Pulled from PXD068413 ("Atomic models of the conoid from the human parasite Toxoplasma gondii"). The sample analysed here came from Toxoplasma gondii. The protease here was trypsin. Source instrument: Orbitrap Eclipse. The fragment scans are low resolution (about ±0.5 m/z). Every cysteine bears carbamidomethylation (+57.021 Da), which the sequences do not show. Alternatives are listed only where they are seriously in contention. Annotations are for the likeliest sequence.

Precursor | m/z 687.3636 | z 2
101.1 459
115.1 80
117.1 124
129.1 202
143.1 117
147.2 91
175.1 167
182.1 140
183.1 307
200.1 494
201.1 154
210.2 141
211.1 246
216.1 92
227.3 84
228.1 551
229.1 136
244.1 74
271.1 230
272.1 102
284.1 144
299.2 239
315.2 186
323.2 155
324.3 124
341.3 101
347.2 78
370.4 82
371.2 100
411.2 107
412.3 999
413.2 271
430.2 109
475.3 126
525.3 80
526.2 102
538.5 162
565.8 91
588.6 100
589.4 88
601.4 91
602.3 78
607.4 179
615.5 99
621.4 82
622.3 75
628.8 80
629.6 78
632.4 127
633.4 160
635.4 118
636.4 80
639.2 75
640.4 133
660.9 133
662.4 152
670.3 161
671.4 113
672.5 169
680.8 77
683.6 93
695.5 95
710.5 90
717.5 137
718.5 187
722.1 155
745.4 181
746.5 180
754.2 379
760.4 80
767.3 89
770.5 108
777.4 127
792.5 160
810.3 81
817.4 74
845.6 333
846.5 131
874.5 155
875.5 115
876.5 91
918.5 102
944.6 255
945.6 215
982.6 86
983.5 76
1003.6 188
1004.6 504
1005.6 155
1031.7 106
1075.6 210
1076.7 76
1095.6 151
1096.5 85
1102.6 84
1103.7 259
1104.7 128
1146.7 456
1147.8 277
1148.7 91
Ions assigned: y1 (175.1) | a2 (200.1) | b2-H2O (210.2) | b2-NH3 (211.1) | b2 (228.1) | b3 (299.2) | y3 (347.2) | b4-H2O (412.3) | b4 (430.2) | y4 (475.3) | y9²⁺ (538.5) | y6 (717.5) | y7 (845.6) | y7+i (846.5) | y8 (944.6) | y9 (1075.6) | y9+i (1076.7) | y10 (1146.7) | y10+i (1147.8)
Best candidate: VQAMVQELQATR
Match probability: 0.99
Alternative assignments: none close
Modified residues: none; Chemical formula: C57H100N18O19S; Theoretical neutral mass: 1372.7133 Da; Precursor error: -0.5 ppm; Share of listed intensity explained: 32%; Bond coverage: 8 of 11; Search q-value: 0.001; Protein's organism: Toxoplasma gondii; Order taken from the database: V1-Q2, E7-L8, A10-T11